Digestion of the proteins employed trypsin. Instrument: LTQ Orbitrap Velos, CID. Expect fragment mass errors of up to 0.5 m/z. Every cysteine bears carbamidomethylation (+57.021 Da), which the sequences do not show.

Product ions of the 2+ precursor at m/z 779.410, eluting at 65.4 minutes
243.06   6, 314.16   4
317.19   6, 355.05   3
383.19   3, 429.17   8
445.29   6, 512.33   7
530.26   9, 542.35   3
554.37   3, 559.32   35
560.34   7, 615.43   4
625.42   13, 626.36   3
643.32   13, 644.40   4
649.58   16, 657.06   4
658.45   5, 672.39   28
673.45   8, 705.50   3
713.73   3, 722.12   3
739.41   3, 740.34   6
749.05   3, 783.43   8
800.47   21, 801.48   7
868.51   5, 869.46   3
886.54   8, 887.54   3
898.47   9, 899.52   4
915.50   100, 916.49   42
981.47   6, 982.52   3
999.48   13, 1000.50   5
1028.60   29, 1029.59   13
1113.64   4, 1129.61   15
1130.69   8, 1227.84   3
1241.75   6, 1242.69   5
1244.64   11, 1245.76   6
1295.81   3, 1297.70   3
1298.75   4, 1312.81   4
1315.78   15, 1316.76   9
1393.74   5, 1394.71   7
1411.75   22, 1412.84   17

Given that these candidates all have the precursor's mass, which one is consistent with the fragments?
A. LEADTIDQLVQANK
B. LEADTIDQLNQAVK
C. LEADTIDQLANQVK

B, which is LEADTIDQLNQAVK.

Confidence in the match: confident
Explained peaks:
mz,ion
317.19,y3 +AVK
445.29,y4 +Q
559.32,y5 +N
672.39,y6 +L
800.47,y7 +Q
915.50,y8 +D
1028.60,y9 +I
1129.61,y10 +T
1244.64,y11 +D
1315.78,y12 +A
658.45,y12++
243.06,b2 +LE
314.16,b3 +A
429.17,b4 +D
530.26,b5 +T
643.32,b6 +I
886.54,b8 +DQ
999.48,b9 +L
1113.64,b10 +N
1241.75,b11 +Q
1411.75,b13 +AV
542.35,y5-NH3
783.43,y7-NH3
898.47,y8-NH3
1297.70,y12-H2O
1298.75,y12-NH3
649.58,y12-H2O++
512.33,b5-H2O
625.42,b6-H2O
740.34,b7-H2O
868.51,b8-H2O
981.47,b9-H2O
1393.74,b13-H2O
1394.71,b13-NH3
615.43,a6
560.34,y5 13C
626.36,b6-H2O 13C
644.40,b6 13C
673.45,y6 13C
801.48,y7 13C
887.54,b8 13C
899.52,y8-NH3 13C
916.49,y8 13C
1000.50,b9 13C
1029.59,y9 13C
1130.69,y10 13C
1242.69,b11 13C
1245.76,y11 13C
1316.76,y12 13C
1412.84,b13 13C